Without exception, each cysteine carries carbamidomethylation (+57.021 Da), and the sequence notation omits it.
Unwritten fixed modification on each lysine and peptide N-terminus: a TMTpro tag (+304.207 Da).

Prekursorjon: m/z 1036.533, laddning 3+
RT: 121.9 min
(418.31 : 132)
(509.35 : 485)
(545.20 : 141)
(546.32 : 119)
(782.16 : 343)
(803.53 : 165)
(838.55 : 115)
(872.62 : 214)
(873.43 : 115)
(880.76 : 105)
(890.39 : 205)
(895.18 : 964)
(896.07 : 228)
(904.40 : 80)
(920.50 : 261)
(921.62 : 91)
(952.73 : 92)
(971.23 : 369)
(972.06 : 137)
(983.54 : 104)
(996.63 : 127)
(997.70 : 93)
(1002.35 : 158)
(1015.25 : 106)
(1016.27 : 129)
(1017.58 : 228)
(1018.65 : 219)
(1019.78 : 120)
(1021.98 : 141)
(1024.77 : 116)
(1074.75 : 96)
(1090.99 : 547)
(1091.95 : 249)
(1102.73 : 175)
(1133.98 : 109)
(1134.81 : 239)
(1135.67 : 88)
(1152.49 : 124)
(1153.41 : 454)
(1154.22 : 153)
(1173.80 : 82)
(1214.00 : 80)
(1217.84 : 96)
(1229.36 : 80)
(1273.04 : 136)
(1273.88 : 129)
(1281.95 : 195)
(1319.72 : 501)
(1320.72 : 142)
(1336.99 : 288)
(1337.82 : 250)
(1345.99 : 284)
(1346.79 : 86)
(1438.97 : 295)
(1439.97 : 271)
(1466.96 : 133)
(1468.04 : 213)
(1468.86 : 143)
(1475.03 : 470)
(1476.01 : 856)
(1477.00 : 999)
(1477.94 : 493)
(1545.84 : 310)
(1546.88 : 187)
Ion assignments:
| m/z | ion |
|---|---|
| 545.20 | y_5 |
| 1017.58 | y_9 |
| 509.35 | y_9^2+ |
| 782.16 | y_14^2+ |
| 838.55 | y_15^2+ +L |
| 895.18 | y_16^2+ +I |
| 952.73 | y_17^2+ +D |
| 1002.35 | y_18^2+ +V |
| 1102.73 | y_21^2+ +GGS |
| 1153.41 | y_22^2+ +T |
| 1217.84 | y_23^2+ +E |
| 1281.95 | y_24^2+ +Q |
| 1345.99 | y_25^2+ +Q |
| 418.31 | b_1 +I |
| 803.53 | b_4 +QQE |
| 904.40 | b_5 +T |
| 1319.72 | b_10 |
| 1545.84 | b_12 +IL |
| 1438.97 | b_24^2+ |
| 1320.72 | b_10 isotope |
| 1546.88 | b_12 isotope |
Putative peptide: IQQETGGSVDILPLYGDTSQRPSEGR
Conf.: 0.99
Other candidates: none in contention
Modified residues: only the fixed ones | Theoretical neutral mass: 3106.5856 Da | Intensity explained: 37% | Bonds covered: 13 of 25 | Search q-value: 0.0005 | Protein match: Isoform 2 of Rho guanine nucleotide exchange factor 11 (ARHGEF11, O15085-2) | Order not shown by the fragments: G6-S8, P13-D17, T18-R21, P22-E24, G25-R26

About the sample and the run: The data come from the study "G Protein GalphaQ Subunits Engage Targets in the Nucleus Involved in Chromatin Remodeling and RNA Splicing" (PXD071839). Species: Homo sapiens. Sample conditions: strain: HEK293A; material: cells; extract: streptavidin pulldown of biotinylated proteins; multiplexed conditions: Galphaq(Q209L)-TurboID, Galphaq(wild type)-TurboID, TurboID-CaaX control. The proteins underwent trypsin digestion. Instrument: Orbitrap Fusion (fragmentation by CID). Low-resolution MS/MS; allow 0.5 m/z on fragment masses.